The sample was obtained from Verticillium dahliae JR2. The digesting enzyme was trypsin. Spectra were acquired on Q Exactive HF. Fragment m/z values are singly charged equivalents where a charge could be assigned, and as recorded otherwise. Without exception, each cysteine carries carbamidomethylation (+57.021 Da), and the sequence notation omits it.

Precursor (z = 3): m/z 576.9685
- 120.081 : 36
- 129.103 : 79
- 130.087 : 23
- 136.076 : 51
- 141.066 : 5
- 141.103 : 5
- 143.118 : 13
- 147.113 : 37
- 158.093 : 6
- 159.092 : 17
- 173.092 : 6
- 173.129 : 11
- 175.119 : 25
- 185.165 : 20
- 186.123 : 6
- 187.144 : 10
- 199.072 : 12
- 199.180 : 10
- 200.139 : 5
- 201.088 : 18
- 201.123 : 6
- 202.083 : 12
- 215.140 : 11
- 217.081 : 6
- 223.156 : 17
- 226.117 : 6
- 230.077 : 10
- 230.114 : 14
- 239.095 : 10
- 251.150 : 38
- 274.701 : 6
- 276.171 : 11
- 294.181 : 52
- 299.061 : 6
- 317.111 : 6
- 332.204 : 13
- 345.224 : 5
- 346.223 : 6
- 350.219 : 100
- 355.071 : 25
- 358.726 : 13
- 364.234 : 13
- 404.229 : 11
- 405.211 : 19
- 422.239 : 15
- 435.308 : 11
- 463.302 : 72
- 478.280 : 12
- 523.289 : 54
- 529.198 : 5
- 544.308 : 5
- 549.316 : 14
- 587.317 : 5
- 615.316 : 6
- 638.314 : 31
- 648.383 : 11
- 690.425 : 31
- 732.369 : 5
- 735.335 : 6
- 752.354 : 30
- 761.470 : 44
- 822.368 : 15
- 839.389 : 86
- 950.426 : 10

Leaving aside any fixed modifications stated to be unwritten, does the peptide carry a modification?
None to report.

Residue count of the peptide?
The peptide has 15 residues.

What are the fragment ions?
m/z 147.113: y1 +K
m/z 294.181: y2 +F
m/z 422.239: y3 +Q
m/z 523.289: y4 +T
m/z 638.314: y5 +D
m/z 752.354: y6 +N
m/z 839.389: y7 +S
m/z 350.219: b3 +LVH
m/z 463.302: b4 +L
m/z 690.425: b6 +IN
m/z 761.470: b7 +A
m/z 129.103: y1-H2O
m/z 130.087: y1-NH3
m/z 276.171: y2-H2O
m/z 404.229: y3-H2O
m/z 405.211: y3-NH3
m/z 735.335: y6-NH3
m/z 822.368: y7-NH3
m/z 950.426: y8-H2O
m/z 185.165: a2
m/z 435.308: a4
m/z 173.092: internal-AE-CO
m/z 199.072: internal-ES-H2O
m/z 201.088: internal-AE
m/z 202.083: internal-SN
m/z 217.081: internal-ES
m/z 223.156: internal-HL-CO
m/z 230.077: internal-ND
m/z 230.114: internal-TQ
m/z 251.150: internal-HL
m/z 317.111: internal-SND
m/z 364.234: internal-HLI
m/z 478.280: internal-HLIN
m/z 120.081: Imm-F

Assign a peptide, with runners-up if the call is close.
LVHLINAESNDTQFK (99%)

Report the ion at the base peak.
That's b3 at m/z 350.219, in other words the first 3 residues (LVH), charge 1+.

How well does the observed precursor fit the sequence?
Theoretical m/z = 576.9687, thus error = -0.3 ppm.